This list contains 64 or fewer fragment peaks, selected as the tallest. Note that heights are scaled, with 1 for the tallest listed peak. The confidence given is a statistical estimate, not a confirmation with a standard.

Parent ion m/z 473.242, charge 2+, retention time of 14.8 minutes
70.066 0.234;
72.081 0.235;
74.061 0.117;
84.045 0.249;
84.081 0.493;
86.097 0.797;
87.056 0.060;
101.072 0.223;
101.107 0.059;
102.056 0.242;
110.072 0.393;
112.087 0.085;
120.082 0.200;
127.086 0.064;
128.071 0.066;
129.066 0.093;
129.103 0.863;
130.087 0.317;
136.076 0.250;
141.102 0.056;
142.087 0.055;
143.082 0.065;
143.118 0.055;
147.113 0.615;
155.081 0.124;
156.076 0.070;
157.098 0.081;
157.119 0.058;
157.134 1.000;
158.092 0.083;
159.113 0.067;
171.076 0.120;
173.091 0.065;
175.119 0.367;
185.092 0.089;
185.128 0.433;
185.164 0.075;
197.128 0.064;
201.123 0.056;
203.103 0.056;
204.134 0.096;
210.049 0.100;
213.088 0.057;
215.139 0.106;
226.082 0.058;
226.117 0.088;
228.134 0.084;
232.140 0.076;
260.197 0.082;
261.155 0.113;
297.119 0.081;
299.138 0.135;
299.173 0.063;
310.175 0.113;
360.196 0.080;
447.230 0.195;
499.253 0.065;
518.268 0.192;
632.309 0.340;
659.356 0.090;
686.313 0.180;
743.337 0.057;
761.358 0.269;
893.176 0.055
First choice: ALENASQGR
Confidence in the match: 0.99
Mods: none
Cleavages seen: 7 of 8
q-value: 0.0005
Observed mass: 944.469 Da
Annotation:
70.066 0.234 (?);
72.081 0.235 (?);
74.061 0.117 (?);
84.045 0.249 (immonium E-H2O);
84.081 0.493 (?);
86.097 0.797 (immonium L/I);
87.056 0.060 (immonium N);
101.072 0.223 (immonium Q);
101.107 0.059 (?);
102.056 0.242 (immonium E);
110.072 0.393 (?);
112.087 0.085 (immonium R-NH3);
120.082 0.200 (?);
127.086 0.064 (?);
128.071 0.066 (?);
129.066 0.093 (?);
129.103 0.863 (?);
130.087 0.317 (?);
136.076 0.250 (?);
141.102 0.056 (?);
142.087 0.055 (?);
143.082 0.065 (?);
143.118 0.055 (?);
147.113 0.615 (?);
155.081 0.124 (?);
156.076 0.070 (?);
157.098 0.081 (?);
157.119 0.058 (?);
157.134 1.000 (a2+);
158.092 0.083 (y1-NH3+);
159.113 0.067 (?);
171.076 0.120 (?);
173.091 0.065 (?);
175.119 0.367 (y1+);
185.092 0.089 (?);
185.128 0.433 (b2+);
185.164 0.075 (?);
197.128 0.064 (?);
201.123 0.056 (?);
203.103 0.056 (?);
204.134 0.096 (?);
210.049 0.100 (?);
213.088 0.057 (?);
215.139 0.106 (?);
226.082 0.058 (?);
226.117 0.088 (?);
228.134 0.084 (?);
232.140 0.076 (y2+);
260.197 0.082 (?);
261.155 0.113 (?);
297.119 0.081 (?);
299.138 0.135 (?);
299.173 0.063 (?);
310.175 0.113 (?);
360.196 0.080 (y3+);
447.230 0.195 (y4+);
499.253 0.065 (b5+);
518.268 0.192 (y5+);
632.309 0.340 (y6+);
659.356 0.090 (?);
686.313 0.180 (?);
743.337 0.057 (y7-H2O+);
761.358 0.269 (y7+);
893.176 0.055 (?)

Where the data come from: The study covers Caenorhabditis elegans and Homo sapiens. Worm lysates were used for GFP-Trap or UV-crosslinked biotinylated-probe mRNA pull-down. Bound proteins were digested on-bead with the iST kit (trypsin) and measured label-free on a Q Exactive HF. Peptides were generated by digestion with trypsin. Peptides were fragmented with HCD and the spectra were recorded on Q Exactive HF.